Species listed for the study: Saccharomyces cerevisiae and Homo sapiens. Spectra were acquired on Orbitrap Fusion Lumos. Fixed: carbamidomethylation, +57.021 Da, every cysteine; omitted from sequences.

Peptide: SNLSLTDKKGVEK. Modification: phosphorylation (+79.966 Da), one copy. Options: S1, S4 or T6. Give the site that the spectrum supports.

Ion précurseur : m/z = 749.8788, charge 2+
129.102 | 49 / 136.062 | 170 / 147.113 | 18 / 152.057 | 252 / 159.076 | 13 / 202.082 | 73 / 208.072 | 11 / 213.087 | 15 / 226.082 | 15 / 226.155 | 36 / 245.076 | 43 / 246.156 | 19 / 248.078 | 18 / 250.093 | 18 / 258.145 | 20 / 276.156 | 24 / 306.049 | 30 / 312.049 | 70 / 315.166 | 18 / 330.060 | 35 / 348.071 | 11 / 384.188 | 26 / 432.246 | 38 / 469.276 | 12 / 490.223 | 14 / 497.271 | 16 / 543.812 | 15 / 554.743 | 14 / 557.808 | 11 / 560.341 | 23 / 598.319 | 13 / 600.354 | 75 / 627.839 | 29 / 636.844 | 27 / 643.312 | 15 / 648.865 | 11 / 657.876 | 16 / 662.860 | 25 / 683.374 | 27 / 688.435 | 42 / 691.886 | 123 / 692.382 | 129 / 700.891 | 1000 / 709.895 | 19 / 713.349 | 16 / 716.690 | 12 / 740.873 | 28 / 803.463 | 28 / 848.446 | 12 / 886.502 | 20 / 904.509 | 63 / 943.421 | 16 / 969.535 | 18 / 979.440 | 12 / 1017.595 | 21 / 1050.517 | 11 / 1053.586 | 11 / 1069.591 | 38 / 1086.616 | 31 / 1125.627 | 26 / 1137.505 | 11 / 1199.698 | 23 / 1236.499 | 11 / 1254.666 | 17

Result: site S4, SNLS[Phospho]LTDKKGVEK. With the modification on S4 there is a fit to y8+ at 904.509 and y9+ at 1017.595; with it on T6 there is not. S4, not S1, is consistent with b2+ at 202.082 and b3+ at 315.166.

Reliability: high
Annotation:
700.891,precursor-H3PO4++
600.354,y11-H3PO4++
202.082,b2+
904.509,y8+
129.102,y1-H2O+
688.435,y6+
432.246,y4+
1086.616,y10-H3PO4+
627.839,b12-H3PO4++
803.463,y7+
740.873,precursor-H2O++
1125.627,b11-H3PO4+
384.188,b4-H3PO4+
276.156,y2+
560.341,y5+
1199.698,y11-H3PO4+
1017.595,y9+
886.502,y8-H2O+
258.145,y2-H2O+
315.166,b3+
147.113,y1+
969.535,b9-H3PO4+
1254.666,b12-H3PO4+
713.349,b7-H3PO4+
497.271,b5-H3PO4+
543.812,y10-H3PO4++
598.319,b6-H3PO4+